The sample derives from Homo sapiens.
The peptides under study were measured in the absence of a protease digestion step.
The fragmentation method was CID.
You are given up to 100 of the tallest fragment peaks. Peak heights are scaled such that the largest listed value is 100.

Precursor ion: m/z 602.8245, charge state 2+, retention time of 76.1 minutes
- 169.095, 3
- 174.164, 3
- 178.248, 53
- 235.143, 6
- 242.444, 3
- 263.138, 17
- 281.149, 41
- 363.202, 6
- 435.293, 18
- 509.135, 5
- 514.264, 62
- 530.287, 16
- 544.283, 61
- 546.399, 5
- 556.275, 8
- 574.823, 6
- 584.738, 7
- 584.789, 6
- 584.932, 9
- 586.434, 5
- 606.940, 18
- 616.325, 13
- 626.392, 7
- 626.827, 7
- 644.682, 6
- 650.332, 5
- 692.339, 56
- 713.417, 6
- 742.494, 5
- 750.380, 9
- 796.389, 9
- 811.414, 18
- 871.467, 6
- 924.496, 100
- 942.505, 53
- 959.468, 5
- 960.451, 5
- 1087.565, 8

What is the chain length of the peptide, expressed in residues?
9 residues.

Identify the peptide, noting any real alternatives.
* VYAKYWIYV (confident)

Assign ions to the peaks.
| m/z | ion |
|---|---|
| 924.496 | b7 |
| 544.283 | b8 2+ |
| 942.505 | y7 |
| 281.149 | y2 |
| 811.414 | b6 |
| 263.138 | b2 |
| 1087.565 | b8 |
| 871.467 | y6 |
| 235.143 | a2 |
| 363.202 | int. YAK |

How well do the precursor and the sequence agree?
Error in ppm: +1.3 (calculated m/z 602.8237).